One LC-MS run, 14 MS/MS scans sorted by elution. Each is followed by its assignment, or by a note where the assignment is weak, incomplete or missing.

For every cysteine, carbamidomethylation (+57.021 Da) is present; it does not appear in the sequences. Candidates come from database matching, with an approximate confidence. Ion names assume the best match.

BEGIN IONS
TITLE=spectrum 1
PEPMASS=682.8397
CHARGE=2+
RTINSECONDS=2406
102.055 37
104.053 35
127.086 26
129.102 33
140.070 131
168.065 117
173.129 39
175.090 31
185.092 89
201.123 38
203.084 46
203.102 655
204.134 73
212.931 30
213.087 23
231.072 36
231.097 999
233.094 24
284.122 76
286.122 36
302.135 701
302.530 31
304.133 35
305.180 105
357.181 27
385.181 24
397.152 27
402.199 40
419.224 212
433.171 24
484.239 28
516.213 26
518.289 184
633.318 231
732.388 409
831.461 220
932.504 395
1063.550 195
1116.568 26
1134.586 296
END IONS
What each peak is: 204.13 y2 +GK; 305.18 y3 +T; 419.22 y4 +N; 518.29 y5 +V; 633.32 y6 +D; 732.39 y7 +V; 831.46 y8 +V; 932.50 y9 +T; 1063.55 y10 +M; 1134.59 y11 +A; 231.10 b2 +TE; 302.14 b3 +A; 433.17 b4 +M; 129.10 y1-H2O; 402.20 y4-NH3; 1116.57 y11-H2O; 213.09 b2-H2O; 284.12 b3-H2O; 516.21 b5-H2O; 203.10 a2; 173.13 int. TV-CO; 175.09 int. AM-CO; 201.12 int. TV; 203.08 int. AM; 233.09 int. MT; 286.12 int. AMT-H2O; 304.13 int. AMT; 102.06 E immonium; 104.05 M immonium
Sequence: TEAMTVVDVNTGK, confident, 99%
Order not shown by the fragments: T1-E2, G12-K13

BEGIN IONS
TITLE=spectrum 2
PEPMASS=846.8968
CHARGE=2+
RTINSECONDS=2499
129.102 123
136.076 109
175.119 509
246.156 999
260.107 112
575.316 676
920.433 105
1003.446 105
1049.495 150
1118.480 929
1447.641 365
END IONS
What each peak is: 175.12 y1 +R; 246.16 y2 +A; 575.32 y5 +LSE; 920.43 y8 +TED; 260.11 b3 +AGM; 1003.45 b9; 1118.48 b10 +D; 1447.64 b13 +LSE
Sequence: AGMLDRETEDLSEAR, confident, 99%
Order not shown by the fragments: A1-M3, L4-E7, T8-E9, L11-E13

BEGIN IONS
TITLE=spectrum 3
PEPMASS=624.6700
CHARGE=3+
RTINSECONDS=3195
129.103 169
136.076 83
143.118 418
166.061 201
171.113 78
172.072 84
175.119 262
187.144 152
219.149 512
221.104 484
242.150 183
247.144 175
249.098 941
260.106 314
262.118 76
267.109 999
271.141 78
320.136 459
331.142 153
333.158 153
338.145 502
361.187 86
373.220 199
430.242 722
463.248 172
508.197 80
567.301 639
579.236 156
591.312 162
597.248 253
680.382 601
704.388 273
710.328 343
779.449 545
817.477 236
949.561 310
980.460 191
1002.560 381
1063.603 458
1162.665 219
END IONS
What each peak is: 175.12 y1 +R; 373.22 y3 +PT; 430.24 y4 +G; 567.30 y5 +H; 680.38 y6 +L; 779.45 y7 +V; 949.56 y9 +GI; 1063.60 y10 +N; 1162.67 y11 +V; 267.11 b2 +EH; 338.15 b3 +A; 597.25 b6 +MGA; 710.33 b7 +I; 980.46 b10 +VNG; 249.10 b2-H2O; 320.14 b3-H2O; 508.20 b5-H2O; 579.24 b6-H2O; 143.12 int. GI-CO; 171.11 int. GI; 172.07 int. NG; 242.15 int. GAI; 260.11 int. AMG; 271.14 int. VNG; 331.14 int. AMGA
Sequence: EHAMGAIVNGIVLHGPTR, confident, 99%
Order not shown by the fragments: E1-H2, M4-A6, P16-T17
Likely also present: VFNALLQSSAAK (2+), giving 247.14 b2; 361.19 b3; 463.25 y5; 591.31 y6; 817.48 y8; 1002.56 y10

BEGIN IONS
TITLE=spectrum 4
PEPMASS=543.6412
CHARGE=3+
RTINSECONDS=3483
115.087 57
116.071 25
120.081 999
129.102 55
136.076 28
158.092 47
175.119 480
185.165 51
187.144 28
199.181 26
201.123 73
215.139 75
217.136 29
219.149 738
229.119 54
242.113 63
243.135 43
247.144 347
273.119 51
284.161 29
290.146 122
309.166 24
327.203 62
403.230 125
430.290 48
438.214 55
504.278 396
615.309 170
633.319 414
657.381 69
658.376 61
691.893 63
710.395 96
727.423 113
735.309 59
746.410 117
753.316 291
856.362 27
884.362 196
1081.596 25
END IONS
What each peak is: 175.12 y1 +R; 430.29 y3 +VR; 727.42 y6 +PAE; 691.89 y13++; 247.14 b2 +FV; 158.09 y1-NH3; 710.40 y6-NH3; 219.15 a2; 201.12 int. IS; 229.12 int. EV; 242.11 int. PSG; 120.08 F immonium
Sequence: FVISTPSGLPAEVRR, fairly confident, 90%
Order not shown by the fragments: F1-V2, I3-L9, P10-E12, V13-R14
Likely also present: AAGHTAEDMLETLDR (3+), giving 290.15 y2; 403.23 y3; 504.28 y4; 633.32 y5; 746.41 y6; 753.32 b8; 884.36 b9

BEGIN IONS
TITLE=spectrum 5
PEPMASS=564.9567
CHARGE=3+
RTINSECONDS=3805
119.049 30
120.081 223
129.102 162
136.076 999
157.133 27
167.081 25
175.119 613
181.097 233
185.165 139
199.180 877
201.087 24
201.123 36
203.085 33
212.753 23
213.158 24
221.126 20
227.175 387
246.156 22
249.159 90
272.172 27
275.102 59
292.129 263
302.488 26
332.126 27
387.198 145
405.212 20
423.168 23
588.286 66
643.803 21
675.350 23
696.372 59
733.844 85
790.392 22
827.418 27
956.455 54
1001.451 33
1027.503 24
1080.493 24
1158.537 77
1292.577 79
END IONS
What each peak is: 175.12 y1 +R; 387.20 y3 +PD; 588.29 y10++; 733.84 y12++ +YQ; 790.39 y13++ +L; 227.18 b2 +IL; 696.37 y6-NH3; 827.42 y7-NH3; 956.46 y8-NH3; 1027.50 y9-NH3; 1158.54 y10-NH3; 643.80 y11-NH3++; 199.18 a2; 201.09 int. AE; 203.09 int. MA; 292.13 int. YQ; 332.13 int. MAE; 405.21 int. LYQ; 423.17 int. YQM; 136.08 Y immonium
Sequence: ILYQMAEMGLRPDR, fairly confident, 90%
Order not shown by the fragments: Y3-Q4, M5-R11, P12-D13

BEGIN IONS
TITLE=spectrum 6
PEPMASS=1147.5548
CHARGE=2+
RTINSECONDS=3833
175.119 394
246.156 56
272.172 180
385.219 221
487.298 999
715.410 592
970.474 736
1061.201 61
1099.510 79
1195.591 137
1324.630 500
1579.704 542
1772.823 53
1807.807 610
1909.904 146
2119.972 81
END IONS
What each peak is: 175.12 y1 +R; 246.16 y2 +A; 487.30 y5 +AAV; 715.41 y7 +LD; 1195.59 y11; 1324.63 y12 +E; 1772.82 y16; 1909.90 y17 +H; 385.22 b3 +RVE; 970.47 b8; 1099.51 b9 +E; 1579.70 b13; 1807.81 b15 +LD; 2119.97 b19
Sequence: RVEHGYLDEYTTDLDAAVAR, fairly confident, 90%
Order not shown by the fragments: R1-E3, G5-D8, Y10-D13, L14-D15, A16-V18

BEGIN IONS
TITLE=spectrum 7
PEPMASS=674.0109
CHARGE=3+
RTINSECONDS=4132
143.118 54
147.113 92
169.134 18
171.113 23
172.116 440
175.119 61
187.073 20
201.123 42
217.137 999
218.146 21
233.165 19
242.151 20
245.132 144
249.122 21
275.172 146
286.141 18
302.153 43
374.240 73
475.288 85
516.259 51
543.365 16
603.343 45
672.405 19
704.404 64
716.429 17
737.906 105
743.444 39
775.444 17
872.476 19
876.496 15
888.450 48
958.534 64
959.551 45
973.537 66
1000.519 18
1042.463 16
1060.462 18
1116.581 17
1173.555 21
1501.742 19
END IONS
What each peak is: 147.11 y1 +K; 275.17 y3 +GA; 374.24 y4 +V; 475.29 y5 +T; 603.34 y6 +Q; 716.43 y7 +L; 959.55 y10 +ATA; 737.91 y14++; 888.45 y17++ +GED; 245.13 b2 +ML; 302.15 b3 +G; 201.12 y2-NH3; 217.14 a2; 143.12 int. LG-CO; 171.11 int. LG; 187.07 int. GE; 242.15 int. LQ; 516.26 int. DPRF
Sequence: MLGEDPRFDATALQTVGAK, confident, 99%
Order not shown by the fragments: M1-L2, E4-D5, P6-D9, A10-A12, G17-A18

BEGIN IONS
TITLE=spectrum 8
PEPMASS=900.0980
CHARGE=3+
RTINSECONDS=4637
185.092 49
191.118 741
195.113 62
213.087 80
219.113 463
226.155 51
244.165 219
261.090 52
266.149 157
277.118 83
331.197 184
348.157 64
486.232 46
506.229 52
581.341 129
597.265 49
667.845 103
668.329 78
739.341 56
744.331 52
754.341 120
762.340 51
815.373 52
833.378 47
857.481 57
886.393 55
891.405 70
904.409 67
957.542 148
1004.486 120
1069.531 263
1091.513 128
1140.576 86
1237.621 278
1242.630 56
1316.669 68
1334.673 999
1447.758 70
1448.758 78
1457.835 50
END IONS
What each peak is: 244.17 y2 +PK; 331.20 y3 +S; 581.34 y5 +HI; 1069.53 y9; 1140.58 y10 +A; 1237.62 y11 +P; 1334.67 y12 +P; 667.85 y12++; 1447.76 y13 +L; 1004.49 y19++; 219.11 b2 +AF; 348.16 b3 +E; 506.23 b5 +TG; 762.34 b9; 833.38 b10 +A; 904.41 b11 +A; 226.16 y2-H2O; 1316.67 y12-H2O; 744.33 b9-H2O; 815.37 b10-H2O; 191.12 a2; 185.09 int. SP; 195.11 int. PP; 261.09 int. ME; 266.15 int. PPA; 277.12 int. FE; 739.34 int. PEFDHI; 1448.76 y13 iso1
Sequence: AFETGAGGAAASMELPPAPEFDHISPK, confident, 99%
Order not shown by the fragments: A1-F2, T4-G5, A6-G8, S12-E14, P19-D22, H23-I24, P26-K27

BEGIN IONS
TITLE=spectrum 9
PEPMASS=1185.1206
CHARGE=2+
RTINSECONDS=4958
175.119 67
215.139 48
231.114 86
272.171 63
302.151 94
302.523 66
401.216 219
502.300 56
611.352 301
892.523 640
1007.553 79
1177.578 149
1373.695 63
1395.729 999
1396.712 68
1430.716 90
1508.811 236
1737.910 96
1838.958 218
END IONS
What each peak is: 175.12 y1 +R; 401.22 y3 +PE; 611.35 y5 +PI; 892.52 y8 +PAL; 1007.55 y9 +D; 1395.73 y12 +PYQ; 1508.81 y13 +L; 1737.91 y15 +TQ; 1838.96 y16 +T; 215.14 int. TL
Sequence: TSQTLTTQLPYQDPALPIPER, fairly confident, 90%
Order not shown by the fragments: T1-L5, T7-Q8, P10-Q12, P14-L16, P17-I18, P19-E20

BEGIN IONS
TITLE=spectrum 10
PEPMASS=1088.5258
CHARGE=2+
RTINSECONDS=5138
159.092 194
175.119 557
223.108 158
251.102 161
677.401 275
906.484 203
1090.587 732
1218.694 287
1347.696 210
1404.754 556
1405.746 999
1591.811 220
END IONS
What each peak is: 175.12 y1 +R; 677.40 y5; 1090.59 y9; 1218.69 y10 +K; 1404.75 y12 +GE; 251.10 b2 +SY; 223.11 a2; 159.09 W immonium
Sequence: SYDGYWGEKGQIDEIIFR, fairly confident, 90%
Order not shown by the fragments: S1-Y2, D3-W6, G7-E8, G10-D13, E14-F17

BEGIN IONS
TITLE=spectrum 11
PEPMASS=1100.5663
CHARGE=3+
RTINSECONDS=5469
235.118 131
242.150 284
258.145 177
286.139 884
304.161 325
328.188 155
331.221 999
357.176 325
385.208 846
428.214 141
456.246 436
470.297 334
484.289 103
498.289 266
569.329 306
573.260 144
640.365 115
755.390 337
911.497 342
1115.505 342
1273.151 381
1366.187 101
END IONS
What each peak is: 331.22 y2 +RR; 1273.15 y24++; 1366.19 y26++ +AD; 328.19 b3 +VID; 385.21 b4 +G; 498.29 b5 +L; 569.33 b6 +A; 640.37 b7 +A; 755.39 b8 +D; 470.30 a5; 235.12 int. PH; 242.15 int. GLA; 286.14 int. IDG; 357.18 int. DGLA
Sequence: VIDGLAADPNPHYGVSTGFGALATTFIAPDRR, tentative, 60% or anything else, tentative, 40%

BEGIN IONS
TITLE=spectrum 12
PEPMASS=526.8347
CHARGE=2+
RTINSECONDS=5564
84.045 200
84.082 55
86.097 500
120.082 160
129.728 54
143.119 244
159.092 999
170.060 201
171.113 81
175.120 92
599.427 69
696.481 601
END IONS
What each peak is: 175.12 y1 +R; 599.43 y5; 696.48 y6 +P; 171.11 b2 +AV; 143.12 a2; 86.10 L/I immonium; 159.09 W immonium
Sequence: AVWPLVVLR, confident, 99%
Order not shown by the fragments: A1-V2, L5-L8

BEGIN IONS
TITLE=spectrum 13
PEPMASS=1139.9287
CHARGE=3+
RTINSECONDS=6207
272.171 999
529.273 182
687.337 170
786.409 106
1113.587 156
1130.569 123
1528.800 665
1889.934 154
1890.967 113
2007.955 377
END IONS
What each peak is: 529.27 y5; 687.34 y7 +GT; 786.41 y8 +V; 1130.57 y12; 1528.80 y16; 1113.59 b11; 1889.93 b19
Sequence: VSAVDGDRVTISLGSFDGLPSTLSGSLVGTPEGAR, tentative, 60% or anything else, tentative, 40%

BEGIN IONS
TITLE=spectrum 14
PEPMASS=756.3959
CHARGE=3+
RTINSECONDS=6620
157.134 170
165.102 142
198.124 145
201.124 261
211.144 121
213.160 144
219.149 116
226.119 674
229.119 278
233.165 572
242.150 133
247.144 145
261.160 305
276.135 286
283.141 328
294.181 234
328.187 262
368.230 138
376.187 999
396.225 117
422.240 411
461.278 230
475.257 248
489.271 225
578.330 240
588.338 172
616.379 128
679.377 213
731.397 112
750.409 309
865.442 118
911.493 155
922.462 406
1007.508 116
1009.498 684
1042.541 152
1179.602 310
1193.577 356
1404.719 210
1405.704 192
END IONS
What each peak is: 294.18 y2 +FK; 422.24 y4 +GA; 578.33 y6 +GV; 679.38 y7 +T; 750.41 y8 +A; 865.44 y9 +D; 922.46 y10 +G; 1009.50 y11 +S; 1179.60 y13 +GL; 1404.72 y15 +PQ; 261.16 b2 +LF; 376.19 b3 +D; 489.27 b4 +I; 588.34 b5 +V; 233.17 a2; 461.28 a4; 198.12 int. QP-CO; 201.12 int. LS; 213.16 int. IV; 219.15 int. VF-CO; 226.12 int. QP; 229.12 int. DI; 247.14 int. VF; 276.14 int. FQ; 283.14 int. PQG; 328.19 int. DIV; 396.23 int. PQGL; 475.26 int. FDIV
Sequence: LFDIVFQPQGLSGDATGVGAFK, confident, 99%
Order not shown by the fragments: L1-F2, F6-Q7, P8-Q9, G10-L11, G17-V18, G19-A20, F21-K22

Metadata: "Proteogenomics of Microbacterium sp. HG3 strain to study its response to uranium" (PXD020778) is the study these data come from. The sample was obtained from Microbacterium sp. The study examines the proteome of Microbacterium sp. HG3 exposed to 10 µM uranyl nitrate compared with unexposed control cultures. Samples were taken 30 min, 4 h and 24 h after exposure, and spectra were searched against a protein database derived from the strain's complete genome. Sample details: strain: HG3. Protease used: trypsin. Source instrument: Q Exactive HF.